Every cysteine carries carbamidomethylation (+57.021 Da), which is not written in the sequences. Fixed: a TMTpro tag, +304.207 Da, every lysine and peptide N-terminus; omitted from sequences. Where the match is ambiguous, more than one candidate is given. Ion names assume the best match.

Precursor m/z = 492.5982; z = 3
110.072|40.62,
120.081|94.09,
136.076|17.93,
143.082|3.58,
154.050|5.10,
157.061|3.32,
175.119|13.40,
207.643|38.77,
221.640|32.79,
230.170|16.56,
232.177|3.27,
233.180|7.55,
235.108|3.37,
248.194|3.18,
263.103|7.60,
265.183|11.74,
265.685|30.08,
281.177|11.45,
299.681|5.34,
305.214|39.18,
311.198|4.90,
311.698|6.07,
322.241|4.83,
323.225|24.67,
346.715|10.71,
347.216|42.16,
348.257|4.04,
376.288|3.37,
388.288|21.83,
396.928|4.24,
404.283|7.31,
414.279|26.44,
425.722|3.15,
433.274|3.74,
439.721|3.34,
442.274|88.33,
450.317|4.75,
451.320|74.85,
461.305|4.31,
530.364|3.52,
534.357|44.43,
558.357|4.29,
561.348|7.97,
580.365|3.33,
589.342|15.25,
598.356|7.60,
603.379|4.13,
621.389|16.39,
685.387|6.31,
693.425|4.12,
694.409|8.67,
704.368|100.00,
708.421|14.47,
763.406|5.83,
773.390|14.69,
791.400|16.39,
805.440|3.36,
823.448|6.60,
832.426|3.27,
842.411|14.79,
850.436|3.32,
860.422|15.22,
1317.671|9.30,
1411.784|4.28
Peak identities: 451.320 [y1], 598.356 [y2], 299.681 [y2++], 685.387 [y3], 442.274 [b1], 221.640 [b1++], 589.342 [b2], 704.368 [b3], 791.400 [b4], 439.721 [b5++], 534.357 [y2-CH4SO], 621.389 [y3-CH4SO], 708.421 [y4-CH4SO], 823.448 [y5-CH4SO], 773.390 [b4-H2O], 860.422 [b5-H2O], 414.279 [a1], 561.348 [a2], 763.406 [a4], 235.108 [internal FD-CO], 263.103 [internal FD], 110.072 [immonium H], 120.081 [immonium F], 305.214 [cleaved tag]
Suggested sequence: HFDSSM[Oxidation]K
Confidence: confident
Formula: C52[13C]14H104N12[15N]4O19S; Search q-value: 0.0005; Taxon: Python bivittatus; Observed mass: 1474.773 Da; Residues whose order the peaks leave open: none

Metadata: Biological source: Python bivittatus. Sample conditions: material: heart ventricle tissue; mixed: pooled feeding timepoints (TMT multiplex). The proteins underwent trypsin digestion. The measurements were made on Q Exactive HF-X. The software merged each recognised isotope cluster into one peak at charge 1.